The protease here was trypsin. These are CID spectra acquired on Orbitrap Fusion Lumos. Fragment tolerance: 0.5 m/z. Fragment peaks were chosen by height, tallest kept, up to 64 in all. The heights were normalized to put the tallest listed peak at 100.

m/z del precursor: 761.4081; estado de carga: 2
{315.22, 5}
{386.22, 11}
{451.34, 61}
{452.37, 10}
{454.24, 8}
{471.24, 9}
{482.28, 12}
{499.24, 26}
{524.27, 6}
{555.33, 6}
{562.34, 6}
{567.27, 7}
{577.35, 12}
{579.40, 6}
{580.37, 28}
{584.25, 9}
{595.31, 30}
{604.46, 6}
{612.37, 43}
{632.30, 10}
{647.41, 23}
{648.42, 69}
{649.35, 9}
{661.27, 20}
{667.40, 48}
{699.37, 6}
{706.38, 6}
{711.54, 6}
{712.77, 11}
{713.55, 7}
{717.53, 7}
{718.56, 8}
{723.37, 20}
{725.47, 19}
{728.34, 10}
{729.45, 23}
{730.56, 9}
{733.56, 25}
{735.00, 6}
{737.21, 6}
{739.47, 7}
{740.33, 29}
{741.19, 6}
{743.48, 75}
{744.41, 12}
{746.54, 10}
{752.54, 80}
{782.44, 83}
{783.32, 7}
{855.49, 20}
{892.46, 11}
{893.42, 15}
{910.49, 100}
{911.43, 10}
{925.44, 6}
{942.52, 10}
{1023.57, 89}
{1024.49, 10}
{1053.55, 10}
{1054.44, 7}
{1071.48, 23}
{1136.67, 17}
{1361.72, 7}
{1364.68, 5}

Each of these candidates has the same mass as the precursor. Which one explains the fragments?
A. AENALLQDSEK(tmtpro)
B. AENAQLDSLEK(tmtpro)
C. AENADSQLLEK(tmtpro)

Option: A; peptide: AENALLQDSEK(tmtpro).

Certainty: very strong
Identified fragments: 451.34 y1, 580.37 y2, 667.40 y3, 782.44 y4, 910.49 y5, 1023.57 y6, 1136.67 y7, 604.46 y8²⁺, 315.22 b3, 386.22 b4, 499.24 b5, 612.37 b6, 740.33 b7, 855.49 b8, 942.52 b9, 1071.48 b10, 562.34 y2-H2O, 892.46 y5-H2O, 893.42 y5-NH3, 482.28 b5-NH3, 723.37 b7-NH3, 925.44 b9-NH3, 1053.55 b10-H2O, 471.24 a5, 595.31 b6-NH3 or y8-H2O²⁺, 752.54 prec-H2O²⁺, 452.37 y1 M+1, 741.19 b7 M+1, 783.32 y4 M+1, 911.43 y5 M+1, 1024.49 y6 M+1